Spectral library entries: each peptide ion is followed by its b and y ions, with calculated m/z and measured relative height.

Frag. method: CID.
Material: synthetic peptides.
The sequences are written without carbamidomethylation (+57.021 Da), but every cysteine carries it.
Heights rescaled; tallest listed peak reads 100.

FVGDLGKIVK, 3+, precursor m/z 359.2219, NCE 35
[
147.113,5.0 (y1)
244.184,1.0 (y4++)
246.181,3.0 (y2)
247.144,16.0 (b2)
304.166,2.0 (b3)
329.237,12.0 (y6++)
415.261,100.0 (y8++)
415.742,32.0 (b8++)
419.193,3.0 (b4)
464.795,12.0 (y9++)
465.276,5.0 (b9++)
487.360,2.0 (y4)
544.382,2.0 (y5)
589.298,2.0 (b6)
]

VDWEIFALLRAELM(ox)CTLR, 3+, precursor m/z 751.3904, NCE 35
[
288.203,2.0 (y2)
348.662,2.0 (y5++)
389.251,3.0 (y3)
401.182,11.0 (b3)
405.204,6.0 (y6++)
469.725,4.0 (y7++)
530.225,12.0 (b4)
549.281,7.0 (y4)
583.294,36.0 (y9++)
622.345,16.0 (b10++)
639.836,36.0 (y10++)
643.309,18.0 (b5)
657.864,6.0 (b11++)
696.317,27.0 (y5)
722.385,12.0 (b12++)
731.897,30.0 (y12++)
778.927,4.0 (b13++)
790.377,9.0 (b6)
805.431,50.0 (y13++)
809.401,12.0 (y6)
852.445,5.0 (b14++)
861.973,71.0 (y14++)
926.495,34.0 (y15++)
938.443,8.0 (y7)
974.498,13.0 (b8)
982.984,3.0 (b16++)
1009.481,18.0 (y8)
1019.534,100.0 (y16++)
1039.526,4.0 (b17++)
1077.048,14.0 (y17++)
1087.582,11.0 (b9)
1243.683,3.0 (b10)
1443.763,2.0 (b12)
]

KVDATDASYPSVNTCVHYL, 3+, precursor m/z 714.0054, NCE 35
[
228.171,1.0 (b2)
295.165,3.0 (y2)
343.198,1.0 (b3)
346.165,1.0 (y5++)
396.689,4.0 (y6++)
414.235,3.0 (b4)
432.224,10.0 (y3)
453.711,8.0 (y7++)
476.225,5.0 (b9++)
503.245,3.0 (y8++)
515.282,3.0 (b5)
524.751,6.0 (b10++)
531.293,9.0 (y4)
546.761,3.0 (y9++)
568.267,8.0 (b11++)
595.287,100.0 (y10++)
617.801,17.0 (b12++)
630.309,8.0 (b6)
674.823,9.0 (b13++)
676.819,26.0 (y11++)
691.323,19.0 (y5)
701.346,5.0 (b7)
720.335,1.0 (y12++)
725.346,5.0 (b14++)
755.853,4.0 (y13++)
788.378,14.0 (b8)
792.371,8.0 (y6)
805.362,12.0 (b15++)
813.367,4.0 (y14++)
854.896,15.0 (b16++)
863.891,2.0 (y15++)
899.409,4.0 (y16++)
906.414,27.0 (y7)
923.425,12.0 (b17++)
951.442,64.0 (b9)
956.923,7.0 (y17++)
1005.482,19.0 (y8)
1006.457,28.0 (y18++)
1092.514,2.0 (y9)
1135.527,3.0 (b11)
1189.567,16.0 (y10)
1234.595,3.0 (b12)
]

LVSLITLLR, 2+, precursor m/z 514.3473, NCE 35
[
175.119,2.0 (y1)
213.160,21.0 (b2)
288.203,9.0 (y2)
300.192,5.0 (b3)
401.287,10.0 (y3)
408.271,3.0 (y7++)
413.276,7.0 (b4)
502.335,33.0 (y4)
526.360,9.0 (b5)
615.419,28.0 (y5)
627.408,6.0 (b6)
728.503,8.0 (y6)
740.492,5.0 (b7)
815.535,100.0 (y7)
853.576,3.0 (b8)
914.603,1.0 (y8)
]

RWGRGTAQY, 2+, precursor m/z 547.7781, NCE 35
[
182.081,27.0 (y1)
278.659,4.0 (b4++)
310.140,100.0 (y2)
343.188,3.0 (b2)
348.177,5.0 (y6++)
376.688,2.0 (y7++)
393.212,5.0 (b7++)
400.209,12.0 (b3)
457.241,96.0 (b8++)
539.246,78.0 (y5)
695.347,3.0 (y6)
785.417,13.0 (b7)
913.475,29.0 (b8)
]

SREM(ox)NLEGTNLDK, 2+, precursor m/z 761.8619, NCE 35
[
262.140,28.6 (y2)
375.224,14.3 (y3)
631.296,14.3 (b11++)
647.336,85.7 (y6)
718.346,14.3 (y12++)
747.345,28.6 (b6)
776.378,14.3 (y7)
876.388,100.0 (b7)
1034.457,28.6 (b9)
1148.500,28.6 (b10)
1261.584,42.8 (b11)
1376.611,57.1 (b12)
]

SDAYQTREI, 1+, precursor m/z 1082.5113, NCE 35
[
809.415,1.0 (y6)
822.374,4.0 (b7)
880.452,100.0 (y7)
951.417,4.0 (b8)
]

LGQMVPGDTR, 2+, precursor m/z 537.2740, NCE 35
[
276.167,19.0 (y2)
299.171,10.0 (b3)
430.212,8.0 (b4)
448.215,1.0 (y4)
452.221,9.0 (y8++)
480.732,2.0 (y9++)
529.280,72.0 (b5)
545.268,100.0 (y5)
626.333,1.0 (b6)
644.336,17.0 (y6)
775.377,18.0 (y7)
798.381,8.0 (b8)
960.457,3.0 (y9)
]

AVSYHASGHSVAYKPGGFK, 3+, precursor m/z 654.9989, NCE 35
[
258.145,3.0 (b3)
358.672,1.0 (b7++)
434.240,4.0 (y8++)
455.712,12.0 (b9++)
483.774,3.0 (y9++)
499.228,15.0 (b10++)
505.277,20.0 (y5)
527.290,7.0 (y10++)
548.762,6.0 (b11++)
558.267,11.0 (b5)
584.281,15.0 (b12++)
595.819,3.0 (y11++)
624.330,6.0 (y12++)
629.304,8.0 (b6)
633.372,9.0 (y6)
665.812,5.0 (b13++)
667.846,16.0 (y13++)
703.365,25.0 (y14++)
716.336,2.0 (b7)
729.860,3.0 (b14++)
771.894,56.0 (y15++)
773.358,14.0 (b8)
778.386,4.0 (b15++)
796.435,22.0 (y7)
835.408,2.0 (b17++)
853.426,16.0 (y16++)
867.472,35.0 (y8)
896.942,100.0 (y17++)
908.942,5.0 (b18++)
910.417,8.0 (b9)
946.476,1.0 (y18++)
966.541,11.0 (y9)
997.449,2.0 (b10)
1053.573,9.0 (y10)
1096.517,1.0 (b11)
1167.554,2.0 (b12)
1330.617,2.0 (b13)
]

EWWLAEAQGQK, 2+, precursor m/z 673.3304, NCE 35
[
316.129,10.0 (b2)
332.193,27.0 (y3)
460.251,18.0 (y4)
502.208,19.0 (b3)
515.769,23.0 (y9++)
531.289,45.0 (y5)
608.809,2.0 (y10++)
615.293,19.0 (b4)
660.331,69.0 (y6)
686.330,15.0 (b5)
731.368,100.0 (y7)
815.372,14.0 (b6)
844.452,45.0 (y8)
886.409,12.0 (b7)
1014.468,15.0 (b8)
1030.532,33.0 (y9)
1071.489,3.0 (b9)
1199.548,11.0 (b10)
]

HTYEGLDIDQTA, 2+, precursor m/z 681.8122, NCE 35
[
319.161,2.0 (y3)
402.177,3.0 (b3)
434.188,8.0 (y4)
465.222,2.0 (b8++)
522.735,1.0 (b9++)
531.220,5.0 (b4)
547.272,4.0 (y5)
586.765,12.0 (b10++)
588.241,2.0 (b5)
637.288,100.0 (b11++)
662.299,11.0 (y6)
701.325,21.0 (b6)
775.383,1.0 (y7)
816.352,8.0 (b7)
832.405,3.0 (y8)
929.436,32.0 (b8)
961.447,3.0 (y9)
1044.463,8.0 (b9)
1172.522,19.0 (b10)
]

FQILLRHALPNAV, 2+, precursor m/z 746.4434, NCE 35
[
276.134,3.0 (b2)
389.218,3.0 (b3)
400.219,32.0 (y4)
490.295,3.0 (b8++)
502.302,2.0 (b4)
513.303,11.0 (y5)
546.837,7.0 (b9++)
584.340,1.0 (y6)
595.364,4.0 (b10++)
608.880,5.0 (y11++)
615.386,2.0 (b5)
652.385,15.0 (b11++)
672.909,2.0 (y12++)
687.904,57.0 (b12++)
721.399,4.0 (y7)
771.488,6.0 (b6)
877.500,7.0 (y8)
908.547,5.0 (b7)
979.584,19.0 (b8)
990.584,6.0 (y9)
1092.668,100.0 (b9)
1103.668,6.0 (y10)
1216.752,4.0 (y11)
]